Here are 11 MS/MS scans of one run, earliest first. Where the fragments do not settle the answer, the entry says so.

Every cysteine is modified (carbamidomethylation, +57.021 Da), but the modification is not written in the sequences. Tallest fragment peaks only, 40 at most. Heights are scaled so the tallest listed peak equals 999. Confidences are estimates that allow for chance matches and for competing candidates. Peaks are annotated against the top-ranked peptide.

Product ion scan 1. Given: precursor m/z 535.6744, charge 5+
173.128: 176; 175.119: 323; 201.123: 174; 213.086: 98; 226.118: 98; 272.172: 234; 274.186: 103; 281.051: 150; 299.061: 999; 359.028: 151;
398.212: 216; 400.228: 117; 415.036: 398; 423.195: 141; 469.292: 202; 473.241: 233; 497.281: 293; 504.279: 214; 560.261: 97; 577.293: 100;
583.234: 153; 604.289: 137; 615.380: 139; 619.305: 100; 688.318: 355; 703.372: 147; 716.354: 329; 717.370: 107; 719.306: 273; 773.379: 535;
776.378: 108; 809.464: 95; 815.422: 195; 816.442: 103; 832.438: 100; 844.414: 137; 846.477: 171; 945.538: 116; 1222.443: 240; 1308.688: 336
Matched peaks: no assignments
First choice: no peptide assigned

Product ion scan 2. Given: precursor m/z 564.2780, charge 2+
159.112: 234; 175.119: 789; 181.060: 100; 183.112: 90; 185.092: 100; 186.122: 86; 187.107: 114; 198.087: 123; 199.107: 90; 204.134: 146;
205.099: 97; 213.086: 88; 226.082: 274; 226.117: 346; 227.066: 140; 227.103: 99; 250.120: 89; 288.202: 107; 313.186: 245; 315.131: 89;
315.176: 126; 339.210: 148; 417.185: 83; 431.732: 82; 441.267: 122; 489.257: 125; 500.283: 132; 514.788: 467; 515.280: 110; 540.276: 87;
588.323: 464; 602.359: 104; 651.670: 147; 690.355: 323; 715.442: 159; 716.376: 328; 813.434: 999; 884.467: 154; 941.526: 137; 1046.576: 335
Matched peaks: y(1) at 175.119; b(2)-H2O at 226.082; PQ internal at 226.117; b(2)-NH3 at 227.066; b(3) at 315.131; y(3) at 489.257; y(4) at 588.323; y(5) at 716.376; y(6) at 813.434; y(7) at 884.467
First choice: QDAPQVQWR (prob. 0.85)
Elemental formula: C49H74N16O15
Calculated monoisotopic mass: 1126.5520 Da
Intensity explained: 46%

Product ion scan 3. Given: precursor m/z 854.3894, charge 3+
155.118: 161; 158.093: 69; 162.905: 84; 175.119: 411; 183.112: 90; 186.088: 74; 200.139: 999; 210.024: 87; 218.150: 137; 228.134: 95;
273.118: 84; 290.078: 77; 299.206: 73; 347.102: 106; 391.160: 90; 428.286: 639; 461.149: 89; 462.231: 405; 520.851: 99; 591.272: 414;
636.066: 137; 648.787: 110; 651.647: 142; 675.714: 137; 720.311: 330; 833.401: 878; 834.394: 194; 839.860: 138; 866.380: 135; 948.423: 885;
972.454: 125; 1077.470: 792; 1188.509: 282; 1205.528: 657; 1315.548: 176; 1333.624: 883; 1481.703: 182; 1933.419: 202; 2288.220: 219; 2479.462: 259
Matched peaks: no assignments
First choice: unassigned

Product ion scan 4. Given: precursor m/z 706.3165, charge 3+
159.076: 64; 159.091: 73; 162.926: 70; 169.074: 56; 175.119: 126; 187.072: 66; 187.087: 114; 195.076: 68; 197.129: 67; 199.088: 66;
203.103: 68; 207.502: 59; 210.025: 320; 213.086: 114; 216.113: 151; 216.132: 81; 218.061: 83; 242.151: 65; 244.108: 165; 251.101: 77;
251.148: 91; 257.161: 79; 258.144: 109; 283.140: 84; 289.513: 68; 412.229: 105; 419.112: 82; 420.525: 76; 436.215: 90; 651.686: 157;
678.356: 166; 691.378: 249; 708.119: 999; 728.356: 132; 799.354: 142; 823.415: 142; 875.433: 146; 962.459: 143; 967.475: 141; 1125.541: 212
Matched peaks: Imm-W at 159.091; a(2) at 216.113; b(2) at 244.108; y(2)-H2O at 257.161; y(2)-NH3 at 258.144; y(3) at 412.229; y(6) at 728.356; y(7) at 875.433; y(8) at 962.459; y(9) at 1125.541
First choice: GWTQSPDGYYSFSTQHQK (prob. 0.90)
Elemental formula: C95H129N25O31
Calculated monoisotopic mass: 2115.9286 Da
Intensity explained: 25%

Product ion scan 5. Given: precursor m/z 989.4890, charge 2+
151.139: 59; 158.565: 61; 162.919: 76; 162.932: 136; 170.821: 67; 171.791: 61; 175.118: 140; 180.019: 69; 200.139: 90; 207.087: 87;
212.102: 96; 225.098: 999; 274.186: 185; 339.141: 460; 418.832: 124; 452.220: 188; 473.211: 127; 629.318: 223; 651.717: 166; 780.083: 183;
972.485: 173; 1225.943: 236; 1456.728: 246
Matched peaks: y(1) at 175.118; b(2)-H2O at 207.087; b(2) at 225.098; y(2) at 274.186; b(3) at 339.141; b(4) at 452.220
First choice: SHNLAVEYNIFEGTEVR (prob. 0.85)
Elemental formula: C87H132N24O29
Calculated monoisotopic mass: 1976.9592 Da
Intensity explained: 48%

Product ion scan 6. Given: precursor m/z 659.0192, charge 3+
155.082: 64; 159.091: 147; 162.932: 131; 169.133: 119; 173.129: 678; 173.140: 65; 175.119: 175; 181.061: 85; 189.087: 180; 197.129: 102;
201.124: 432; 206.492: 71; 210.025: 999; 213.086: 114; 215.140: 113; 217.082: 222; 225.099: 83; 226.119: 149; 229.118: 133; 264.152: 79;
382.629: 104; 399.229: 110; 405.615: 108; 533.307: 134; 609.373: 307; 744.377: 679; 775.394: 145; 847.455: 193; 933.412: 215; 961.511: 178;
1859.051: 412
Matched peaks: no assignments
First choice: unassigned

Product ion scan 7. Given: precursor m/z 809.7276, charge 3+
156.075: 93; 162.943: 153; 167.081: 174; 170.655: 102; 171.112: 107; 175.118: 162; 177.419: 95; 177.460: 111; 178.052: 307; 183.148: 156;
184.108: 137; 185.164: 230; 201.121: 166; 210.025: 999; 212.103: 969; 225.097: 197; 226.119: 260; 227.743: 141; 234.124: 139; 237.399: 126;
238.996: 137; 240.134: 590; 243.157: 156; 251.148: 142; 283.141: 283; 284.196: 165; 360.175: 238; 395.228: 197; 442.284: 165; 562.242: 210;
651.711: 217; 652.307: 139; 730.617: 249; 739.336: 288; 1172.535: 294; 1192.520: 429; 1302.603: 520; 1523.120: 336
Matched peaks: no assignments
First choice: unknown

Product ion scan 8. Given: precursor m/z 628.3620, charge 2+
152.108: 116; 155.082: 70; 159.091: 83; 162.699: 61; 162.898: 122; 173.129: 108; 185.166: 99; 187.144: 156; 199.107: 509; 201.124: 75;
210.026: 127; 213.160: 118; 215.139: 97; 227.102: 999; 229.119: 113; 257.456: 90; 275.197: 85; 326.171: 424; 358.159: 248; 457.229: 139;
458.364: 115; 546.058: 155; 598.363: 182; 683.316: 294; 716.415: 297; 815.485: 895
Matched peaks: no assignments
First choice: no peptide assigned

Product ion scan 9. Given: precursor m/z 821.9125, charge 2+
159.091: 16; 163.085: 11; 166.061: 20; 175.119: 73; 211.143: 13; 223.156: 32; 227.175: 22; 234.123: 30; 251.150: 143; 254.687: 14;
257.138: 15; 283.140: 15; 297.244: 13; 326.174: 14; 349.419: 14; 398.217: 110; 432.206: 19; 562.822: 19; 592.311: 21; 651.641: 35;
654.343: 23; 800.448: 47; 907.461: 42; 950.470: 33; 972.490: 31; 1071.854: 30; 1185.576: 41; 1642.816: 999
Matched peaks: no assignments
First choice: no confident match

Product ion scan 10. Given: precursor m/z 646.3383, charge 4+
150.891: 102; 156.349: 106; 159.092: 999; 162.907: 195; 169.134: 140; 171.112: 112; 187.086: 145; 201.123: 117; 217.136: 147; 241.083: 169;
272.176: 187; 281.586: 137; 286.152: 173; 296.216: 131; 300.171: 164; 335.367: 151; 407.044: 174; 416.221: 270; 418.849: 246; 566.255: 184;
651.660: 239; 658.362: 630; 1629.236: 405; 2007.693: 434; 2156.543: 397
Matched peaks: no assignments
First choice: no confident match

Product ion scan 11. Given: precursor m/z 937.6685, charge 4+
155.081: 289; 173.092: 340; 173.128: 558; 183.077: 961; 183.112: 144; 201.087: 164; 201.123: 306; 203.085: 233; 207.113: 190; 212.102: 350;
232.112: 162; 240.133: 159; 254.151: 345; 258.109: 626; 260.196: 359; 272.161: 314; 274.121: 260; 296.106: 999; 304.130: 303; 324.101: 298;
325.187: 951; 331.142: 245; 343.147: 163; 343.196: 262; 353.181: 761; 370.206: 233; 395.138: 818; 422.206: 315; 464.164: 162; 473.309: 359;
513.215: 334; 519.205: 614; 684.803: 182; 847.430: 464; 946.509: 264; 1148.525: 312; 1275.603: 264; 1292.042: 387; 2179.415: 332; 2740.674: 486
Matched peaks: a(2) at 173.092; b(2)-H2O at 183.077; b(2) at 201.087; ASI-H2O internal at 254.151; b(3) at 258.109; y(2) at 260.196; ASI internal at 272.161; AMA internal at 274.121; MAT internal at 304.130; GLC internal at 331.142; ASIA internal at 343.196; b(4)-H2O at 353.181; CYA internal at 395.138; y(4) at 473.309; b(5)-H2O at 513.215; y(7) at 847.430; y(8) at 946.509; y(11) at 1275.603
First choice: EAGLCYASIAMATDYDCWKEHEEAVCVDNVLK (prob. 0.60)

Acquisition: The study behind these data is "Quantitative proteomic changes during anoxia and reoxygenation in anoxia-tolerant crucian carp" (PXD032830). Experimental condition: organism: Carassius carassius. The peptides result from digestion with trypsin. Instrument = Q Exactive.